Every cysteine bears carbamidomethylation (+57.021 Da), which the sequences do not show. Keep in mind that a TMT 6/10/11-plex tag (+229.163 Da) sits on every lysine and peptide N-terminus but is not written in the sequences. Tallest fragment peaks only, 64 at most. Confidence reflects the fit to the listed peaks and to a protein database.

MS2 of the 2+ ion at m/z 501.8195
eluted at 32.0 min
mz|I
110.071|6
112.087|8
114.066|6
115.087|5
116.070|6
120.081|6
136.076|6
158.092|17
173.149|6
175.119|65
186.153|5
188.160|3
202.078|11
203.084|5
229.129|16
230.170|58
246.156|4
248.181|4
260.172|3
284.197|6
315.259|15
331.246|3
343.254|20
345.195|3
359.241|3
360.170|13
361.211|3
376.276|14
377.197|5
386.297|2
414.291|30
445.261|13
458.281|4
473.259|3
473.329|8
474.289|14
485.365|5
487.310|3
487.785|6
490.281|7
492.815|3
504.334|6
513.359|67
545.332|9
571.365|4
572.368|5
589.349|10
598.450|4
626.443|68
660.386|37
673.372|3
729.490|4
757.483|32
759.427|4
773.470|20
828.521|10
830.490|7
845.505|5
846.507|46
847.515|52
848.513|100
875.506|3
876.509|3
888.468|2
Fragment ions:
* 112.087 = imm(R-17)
* 158.092 = y1-17
* 175.119 = y1
* 203.084 = internal MA
* 229.129 = y2-17
* 230.170 = cleaved tag
* 246.156 = y2
* 284.197 = internal AVI
* 315.259 = a1
* 343.254 = b1
* 360.170 = y3-17
* 377.197 = y3
* 386.297 = a2
* 414.291 = b2
* 473.259 = y4-17
* 485.365 = a3
* 490.281 = y4
* 492.815 = precursor-18^2
* 513.359 = b3
* 589.349 = y5
* 598.450 = a4
* 626.443 = b4
* 660.386 = y6
* 729.490 = a5
* 757.483 = b5
* 828.521 = b6
Suggested sequence: LAVIMAR
Estimated confidence: confident, 99%
Modified residues: only the fixed ones | Precursor error: -1.4 ppm | Share of listed intensity explained: 56% | Backbone bonds with an ion: 6 of 6 | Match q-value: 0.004 | Source protein: DedA family protein (EU348_08280, A0A411DLM4) | Protein positions: 128-134 | Observed mass: 1001.624 Da | Termini: one end was not made by the enzyme | Residues whose order the peaks leave open: none

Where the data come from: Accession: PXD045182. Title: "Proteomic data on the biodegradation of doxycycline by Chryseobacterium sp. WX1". Species of origin: Chryseobacterium sp. P567. Recorded for this sample: strain: WX1; material: cells; time: 24 h; medium: doxycycline degradation medium. Enzymatic digestion was performed using trypsin. The instrument in this experiment was Orbitrap Exploris 480; ions were fragmented by HCD.